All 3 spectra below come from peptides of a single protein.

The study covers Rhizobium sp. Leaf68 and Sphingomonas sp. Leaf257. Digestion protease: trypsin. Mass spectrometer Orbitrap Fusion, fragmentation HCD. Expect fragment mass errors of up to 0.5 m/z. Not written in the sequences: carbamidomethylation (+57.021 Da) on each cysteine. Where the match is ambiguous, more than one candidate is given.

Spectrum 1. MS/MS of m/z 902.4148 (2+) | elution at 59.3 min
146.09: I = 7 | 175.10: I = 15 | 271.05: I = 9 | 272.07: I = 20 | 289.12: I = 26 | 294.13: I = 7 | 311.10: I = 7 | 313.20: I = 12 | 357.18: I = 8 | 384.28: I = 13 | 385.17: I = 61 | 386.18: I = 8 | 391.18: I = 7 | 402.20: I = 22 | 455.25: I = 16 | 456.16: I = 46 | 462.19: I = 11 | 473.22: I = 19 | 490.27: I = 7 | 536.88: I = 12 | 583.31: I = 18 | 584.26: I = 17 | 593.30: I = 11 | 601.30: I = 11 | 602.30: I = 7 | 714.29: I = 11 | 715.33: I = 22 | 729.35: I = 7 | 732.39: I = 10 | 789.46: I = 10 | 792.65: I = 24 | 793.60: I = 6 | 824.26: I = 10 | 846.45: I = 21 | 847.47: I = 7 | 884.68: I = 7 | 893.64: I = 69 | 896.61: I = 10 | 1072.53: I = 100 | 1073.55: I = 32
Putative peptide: QCLAQMPEGPVMATDR, 0.99
Matched peaks: 175.10 = y_1, 271.05 = b_2-H2O, 272.07 = b_2-NH3, 289.12 = b_2, 384.28 = b_3-H2O, 385.17 = b_3-NH3, 386.18 = b_3-NH3 isotope, 391.18 = y_3, 402.20 = b_3, 455.25 = b_4-H2O, 456.16 = b_4-NH3, 462.19 = y_4, 473.22 = b_4, 536.88 = y_10++, 583.31 = b_5-H2O, 593.30 = y_5, 601.30 = b_5, 714.29 = b_6-H2O, 715.33 = b_6-NH3, 732.39 = b_6, 789.46 = y_7, 846.45 = y_8, 847.47 = y_8 isotope, 893.64 = parent-H2O++, 1072.53 = y_10, 1073.55 = y_10 isotope

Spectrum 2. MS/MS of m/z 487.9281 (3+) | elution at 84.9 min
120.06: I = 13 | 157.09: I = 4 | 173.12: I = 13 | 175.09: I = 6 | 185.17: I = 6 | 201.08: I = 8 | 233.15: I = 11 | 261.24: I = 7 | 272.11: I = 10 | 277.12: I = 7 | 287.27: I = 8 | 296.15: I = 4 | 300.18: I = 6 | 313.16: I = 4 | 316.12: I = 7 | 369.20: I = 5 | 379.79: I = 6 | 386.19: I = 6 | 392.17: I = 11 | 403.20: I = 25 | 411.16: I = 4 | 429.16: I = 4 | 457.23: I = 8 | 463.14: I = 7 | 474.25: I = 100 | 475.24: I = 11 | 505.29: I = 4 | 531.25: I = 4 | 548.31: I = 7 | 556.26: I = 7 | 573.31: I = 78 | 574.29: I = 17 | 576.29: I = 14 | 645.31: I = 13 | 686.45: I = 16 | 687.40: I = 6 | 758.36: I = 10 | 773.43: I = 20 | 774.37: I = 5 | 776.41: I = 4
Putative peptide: LFEDAISLVANNR, 0.99
Matched peaks: 120.06 = imm F, 157.09 = y_1-H2O, 175.09 = y_1, 233.15 = a_2, 261.24 = b_2, 272.11 = y_2-NH3, 287.27 = y_5++, 379.79 = b_7-H2O++, 386.19 = y_3-NH3, 403.20 = y_3, 457.23 = y_4-NH3, 474.25 = y_4, 475.24 = y_4 isotope, 505.29 = b_4, 548.31 = a_5, 556.26 = y_5-NH3, 573.31 = y_5, 574.29 = y_5 isotope, 576.29 = b_5, 686.45 = y_6, 687.40 = y_6 isotope, 758.36 = b_7-H2O, 773.43 = y_7, 774.37 = y_7 isotope, 776.41 = b_7

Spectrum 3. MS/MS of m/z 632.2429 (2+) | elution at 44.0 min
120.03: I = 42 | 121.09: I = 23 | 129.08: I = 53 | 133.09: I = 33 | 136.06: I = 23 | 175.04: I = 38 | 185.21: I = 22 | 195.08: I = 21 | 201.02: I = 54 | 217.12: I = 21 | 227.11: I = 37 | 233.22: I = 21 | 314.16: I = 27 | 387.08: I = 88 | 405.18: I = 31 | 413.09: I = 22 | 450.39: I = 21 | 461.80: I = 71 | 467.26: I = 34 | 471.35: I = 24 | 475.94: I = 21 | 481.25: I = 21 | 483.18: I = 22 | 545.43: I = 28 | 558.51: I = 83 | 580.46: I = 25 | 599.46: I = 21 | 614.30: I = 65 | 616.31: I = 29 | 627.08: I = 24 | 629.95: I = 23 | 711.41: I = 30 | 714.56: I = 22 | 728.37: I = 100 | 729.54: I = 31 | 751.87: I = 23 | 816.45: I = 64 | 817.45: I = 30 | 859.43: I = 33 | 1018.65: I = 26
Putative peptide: EDCMNFYER, 0.99
Matched peaks: 120.03 = imm F, 136.06 = imm Y, 175.04 = y_1, 217.12 = a_2, 227.11 = b_2-H2O, 387.08 = b_3-H2O, 405.18 = b_3, 467.26 = y_3, 614.30 = y_4, 711.41 = y_5-NH3, 728.37 = y_5, 729.54 = y_5 isotope, 859.43 = y_6

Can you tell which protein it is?
NADH-quinone oxidoreductase subunit D (nuoD, A0ABU5LNN9, Sphingomonas sanguinis).

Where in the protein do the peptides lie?
EDCMNFYER (155-163), LFEDAISLVANNR (202-214), QCLAQMPEGPVMATDR (294-309).

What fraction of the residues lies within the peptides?
Coverage = 38/411 residues = 9%.